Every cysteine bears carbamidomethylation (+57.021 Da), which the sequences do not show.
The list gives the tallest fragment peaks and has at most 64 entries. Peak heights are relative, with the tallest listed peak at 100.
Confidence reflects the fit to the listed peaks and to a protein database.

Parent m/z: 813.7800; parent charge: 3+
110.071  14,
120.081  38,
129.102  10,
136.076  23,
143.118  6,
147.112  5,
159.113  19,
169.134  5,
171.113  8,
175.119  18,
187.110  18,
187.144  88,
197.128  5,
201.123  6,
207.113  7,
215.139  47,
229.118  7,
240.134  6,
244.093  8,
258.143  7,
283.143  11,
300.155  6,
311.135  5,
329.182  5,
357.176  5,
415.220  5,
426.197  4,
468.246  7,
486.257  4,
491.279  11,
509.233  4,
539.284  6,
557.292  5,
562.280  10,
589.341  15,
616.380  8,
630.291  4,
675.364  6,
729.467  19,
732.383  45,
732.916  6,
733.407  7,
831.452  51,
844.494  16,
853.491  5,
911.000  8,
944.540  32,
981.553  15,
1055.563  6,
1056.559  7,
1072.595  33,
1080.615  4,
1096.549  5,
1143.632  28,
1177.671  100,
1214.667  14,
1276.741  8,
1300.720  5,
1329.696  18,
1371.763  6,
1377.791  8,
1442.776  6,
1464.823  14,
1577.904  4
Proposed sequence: TIIGSFN(deam)GALSTVPVHDLGATVIR (secure, 98%)
PTMs: deamidation on N7
Formula: C109H179N29O34
Theoretical neutral mass: 2438.3169 Da
Error: +0.5 ppm
Explained intensity: 54%
Source protein: Acetyl-CoA acetyltransferase 2 (ACAT2, G1T671)
Location: 16-39
Species: Oryctolagus cuniculus
Measured neutral mass: 2438.318 Da
Fragment ions:
110.071  14 immonium H,
120.081  38 immonium F,
129.102  10 unassigned,
136.076  23 unassigned,
143.118  6 int. IG-28,
147.112  5 unassigned,
159.113  19 unassigned,
169.134  5 unassigned,
171.113  8 int. IG,
175.119  18 y1,
187.110  18 unassigned,
187.144  88 a2,
197.128  5 b2-18,
201.123  6 int. LS,
207.113  7 unassigned,
215.139  47 b2,
229.118  7 int. DL,
240.134  6 unassigned,
244.093  8 int. N(deam)GA,
258.143  7 unassigned,
283.143  11 unassigned,
300.155  6 unassigned,
311.135  5 unassigned,
329.182  5 int. GALS,
357.176  5 int. N(deam)GAL,
415.220  5 unassigned,
426.197  4 unassigned,
468.246  7 unassigned,
486.257  4 unassigned,
491.279  11 y9^2,
509.233  4 unassigned,
539.284  6 unassigned,
557.292  5 unassigned,
562.280  10 unassigned,
589.341  15 y11^2,
616.380  8 y6,
630.291  4 unassigned,
675.364  6 unassigned,
729.467  19 y7,
732.383  45 unassigned,
732.916  6 y14^2,
733.407  7 unassigned,
831.452  51 unassigned,
844.494  16 y8,
853.491  5 y17^2,
911.000  8 y18^2,
944.540  32 unassigned,
981.553  15 y9,
1055.563  6 unassigned,
1056.559  7 y21^2,
1072.595  33 unassigned,
1080.615  4 y10,
1096.549  5 unassigned,
1143.632  28 unassigned,
1177.671  100 y11,
1214.667  14 unassigned,
1276.741  8 y12,
1300.720  5 unassigned,
1329.696  18 unassigned,
1371.763  6 unassigned,
1377.791  8 y13,
1442.776  6 unassigned,
1464.823  14 y14,
1577.904  4 y15

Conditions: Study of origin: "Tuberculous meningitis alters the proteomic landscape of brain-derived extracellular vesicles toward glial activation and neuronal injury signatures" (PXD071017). The analysed material came from Oryctolagus cuniculus. Conditions of this sample: material: brain-derived extracellular vesicles. Protease for the digest: trypsin. MS/MS acquired on Orbitrap Exploris 240.